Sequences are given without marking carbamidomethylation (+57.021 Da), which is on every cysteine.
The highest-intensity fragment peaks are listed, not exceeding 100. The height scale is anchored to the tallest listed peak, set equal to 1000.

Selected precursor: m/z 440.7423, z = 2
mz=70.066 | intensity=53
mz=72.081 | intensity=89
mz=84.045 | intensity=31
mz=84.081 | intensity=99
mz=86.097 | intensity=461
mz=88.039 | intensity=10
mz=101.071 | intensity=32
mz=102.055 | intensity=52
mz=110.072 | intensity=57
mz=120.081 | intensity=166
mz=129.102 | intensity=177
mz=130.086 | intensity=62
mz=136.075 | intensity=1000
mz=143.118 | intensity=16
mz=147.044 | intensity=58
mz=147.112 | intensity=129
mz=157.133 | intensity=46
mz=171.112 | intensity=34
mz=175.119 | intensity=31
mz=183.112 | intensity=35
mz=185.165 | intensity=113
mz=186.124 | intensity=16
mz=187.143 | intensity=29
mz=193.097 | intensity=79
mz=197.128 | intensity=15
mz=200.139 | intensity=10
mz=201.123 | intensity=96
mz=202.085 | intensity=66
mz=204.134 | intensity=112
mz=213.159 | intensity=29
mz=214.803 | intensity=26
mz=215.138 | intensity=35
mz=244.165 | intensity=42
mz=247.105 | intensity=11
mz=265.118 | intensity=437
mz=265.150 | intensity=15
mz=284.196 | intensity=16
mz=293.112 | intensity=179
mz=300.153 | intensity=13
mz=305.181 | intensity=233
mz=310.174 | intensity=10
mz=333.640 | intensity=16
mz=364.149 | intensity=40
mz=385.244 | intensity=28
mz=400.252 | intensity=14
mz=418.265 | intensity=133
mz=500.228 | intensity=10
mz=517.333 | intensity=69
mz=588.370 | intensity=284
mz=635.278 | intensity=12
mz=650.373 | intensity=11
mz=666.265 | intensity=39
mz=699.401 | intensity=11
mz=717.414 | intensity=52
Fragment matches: 147.112 = y1 +K, 204.134 = y2 +G, 305.181 = y3 +T, 418.265 = y4 +L, 517.333 = y5 +V, 588.370 = y6 +A, 717.414 = y7 +E, 293.112 = b2 +YE, 364.149 = b3 +A, 129.102 = y1-H2O, 130.086 = y1-NH3, 186.124 = y2-H2O, 400.252 = y4-H2O, 201.123 = y4-NH3++, 699.401 = y7-H2O, 265.118 = a2, 143.118 = internal AV-CO, 171.112 = internal AV, 185.165 = internal VL-CO, 187.143 = internal LT-CO, 197.128 = internal LT-H2O, 213.159 = internal VL, 215.138 = internal LT, 284.196 = internal AVL, 300.153 = internal EAV, 385.244 = internal AVLT, 72.081 = immonium V, 84.045 = immonium E-H2O, 84.081 = immonium K-NH3, 86.097 = immonium L/I, 102.055 = immonium E, 136.075 = immonium Y
Possible identities:
- YEAVLTGK (prob. 0.99)
Mods: none; Monoisotopic mass: 879.4702 Da; Precursor error: -0.2 ppm; Bonds covered: 7 of 7; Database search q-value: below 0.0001; Neutral mass: 879.470 Da; Order taken from the database: none

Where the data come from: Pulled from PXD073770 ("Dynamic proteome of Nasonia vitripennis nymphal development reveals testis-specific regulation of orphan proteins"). Sample: Nasonia vitripennis. The proteins underwent trypsin digestion. Instrument for these spectra: Q Exactive HF.